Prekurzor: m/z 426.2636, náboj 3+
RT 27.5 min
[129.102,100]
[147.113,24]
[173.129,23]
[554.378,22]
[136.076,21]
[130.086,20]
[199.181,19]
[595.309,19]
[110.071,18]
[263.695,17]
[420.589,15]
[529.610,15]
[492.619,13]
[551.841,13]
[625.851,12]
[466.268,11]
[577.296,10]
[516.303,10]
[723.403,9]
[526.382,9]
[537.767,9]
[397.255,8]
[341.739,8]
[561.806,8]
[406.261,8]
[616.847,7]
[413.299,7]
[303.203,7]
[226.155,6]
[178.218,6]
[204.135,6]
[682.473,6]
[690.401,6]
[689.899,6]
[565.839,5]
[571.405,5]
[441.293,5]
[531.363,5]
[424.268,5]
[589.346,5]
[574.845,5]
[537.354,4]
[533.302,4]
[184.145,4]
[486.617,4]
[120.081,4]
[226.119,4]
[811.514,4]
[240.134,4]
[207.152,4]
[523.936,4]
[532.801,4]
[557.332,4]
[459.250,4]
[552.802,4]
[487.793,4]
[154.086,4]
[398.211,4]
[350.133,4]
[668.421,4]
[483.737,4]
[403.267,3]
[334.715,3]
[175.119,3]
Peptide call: KRGVLKEYGVK
P(correct): 0.99
Other possibilities: none in contention
Mods: none | Formula: C58H101N17O15 | Monoisotopic mass: 1275.7663 Da | Mass error: +2.1 ppm | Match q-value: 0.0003 | Protein: Carbamoyl-phosphate synthase [ammonia], mitochondrial (CPS1, P31327) | Taxon: Homo sapiens | Residues the ladder does not order: R2-V4
Fragment annotation:
[129.102,100] y1-H2O
[147.113,24] y1
[173.129,23] n/a
[554.378,22] b5
[136.076,21] imm Y
[130.086,20] y1-NH3
[199.181,19] n/a
[595.309,19] y5
[110.071,18] n/a
[263.695,17] n/a
[420.589,15] precursor-NH3+++
[529.610,15] n/a
[492.619,13] n/a
[551.841,13] n/a
[625.851,12] n/a
[466.268,11] y4
[577.296,10] y5-H2O
[516.303,10] b9++
[723.403,9] y6
[526.382,9] a5
[537.767,9] n/a
[397.255,8] b7-H2O++
[341.739,8] b6++
[561.806,8] n/a
[406.261,8] b7++
[616.847,7] n/a
[413.299,7] a4
[303.203,7] y3
[226.155,6] n/a
[178.218,6] n/a
[204.135,6] n/a
[682.473,6] b6
[690.401,6] n/a
[689.899,6] n/a
[565.839,5] b10++
[571.405,5] n/a
[441.293,5] b4
[531.363,5] n/a
[424.268,5] b4-NH3
[589.346,5] n/a
[574.845,5] y10++
[537.354,4] b5-NH3
[533.302,4] n/a
[184.145,4] n/a
[486.617,4] n/a
[120.081,4] n/a
[226.119,4] n/a
[811.514,4] b7
[240.134,4] n/a
[207.152,4] n/a
[523.936,4] n/a
[532.801,4] n/a
[557.332,4] n/a
[459.250,4] n/a
[552.802,4] n/a
[487.793,4] b8++
[154.086,4] n/a
[398.211,4] n/a
[350.133,4] int(EYG)
[668.421,4] n/a
[483.737,4] n/a
[403.267,3] n/a
[334.715,3] n/a
[175.119,3] n/a

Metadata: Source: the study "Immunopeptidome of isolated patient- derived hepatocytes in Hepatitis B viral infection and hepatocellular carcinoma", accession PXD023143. The origin of the sample is Homo sapiens. The study maps HLA class I peptides presented by primary hepatocytes isolated from liver tissue of patients with HBV infection and/or hepatocellular carcinoma, to find HBV-derived and tumour-associated antigen peptides for immunotherapy. Hepatocytes from tumour-free and tumour tissues were isolated without perfusion, HLA-I complexes were immunoprecipitated, and the eluted peptides were identified by LC-MS/MS. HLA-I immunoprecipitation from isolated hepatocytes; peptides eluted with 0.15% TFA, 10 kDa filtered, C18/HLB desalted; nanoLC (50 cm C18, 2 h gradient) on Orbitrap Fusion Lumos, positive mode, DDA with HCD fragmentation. Sample details: extract: HLA-I bound peptides (immunoprecipitation). Enzyme field: none; sample not digested. Acquisition details: instrument Orbitrap Fusion Lumos, fragmentation HCD.